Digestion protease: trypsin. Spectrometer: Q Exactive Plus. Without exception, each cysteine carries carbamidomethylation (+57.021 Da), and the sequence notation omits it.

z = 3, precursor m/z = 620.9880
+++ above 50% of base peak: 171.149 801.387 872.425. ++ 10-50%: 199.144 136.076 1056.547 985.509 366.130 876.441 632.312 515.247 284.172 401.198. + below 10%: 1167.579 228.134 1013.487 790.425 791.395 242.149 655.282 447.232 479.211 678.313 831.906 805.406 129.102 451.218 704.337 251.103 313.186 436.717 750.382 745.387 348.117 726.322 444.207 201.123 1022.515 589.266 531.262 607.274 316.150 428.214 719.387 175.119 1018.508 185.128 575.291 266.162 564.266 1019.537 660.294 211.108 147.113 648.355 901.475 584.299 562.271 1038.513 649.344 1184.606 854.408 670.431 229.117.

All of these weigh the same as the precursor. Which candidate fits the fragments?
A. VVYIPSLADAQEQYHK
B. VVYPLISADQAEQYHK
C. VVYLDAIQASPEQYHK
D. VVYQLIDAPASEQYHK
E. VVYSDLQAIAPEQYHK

Best fit: E
How many b and y ions does each candidate match? 8 for A, 8 for B, 10 for C, 8 for D and 19 for E.

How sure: 99%
Fragment matches: 147.113 -> y1 +K, 284.172 -> y2 +H, 447.232 -> y3 +Y, 575.291 -> y4 +Q, 704.337 -> y5 +E, 801.387 -> y6 +P, 401.198 -> y6++, 872.425 -> y7 +A, 436.717 -> y7++, 985.509 -> y8 +I, 1056.547 -> y9 +A, 1184.606 -> y10 +Q, 649.344 -> y11++ +L, 750.382 -> y13++ +SD, 831.906 -> y14++ +Y, 199.144 -> b2 +VV, 564.266 -> b5 +YSD, 805.406 -> b7 +LQ, 876.441 -> b8 +A, 129.102 -> y1-H2O, 266.162 -> y2-H2O, 854.408 -> y7-H2O, 1167.579 -> y10-NH3, 584.299 -> y10-NH3++, 171.149 -> a2, 185.128 -> AI internal, 201.123 -> DL-CO internal, 229.117 -> DL internal, 242.149 -> LQ internal, 251.103 -> YS internal, 313.186 -> LQA internal, 316.150 -> SDL internal, 348.117 -> YSD-H2O internal, 366.130 -> YSD internal, 428.214 -> DLQA internal, 444.207 -> SDLQ internal, 479.211 -> YSDL internal, 655.282 -> PEQYH internal, 136.076 -> immonium Y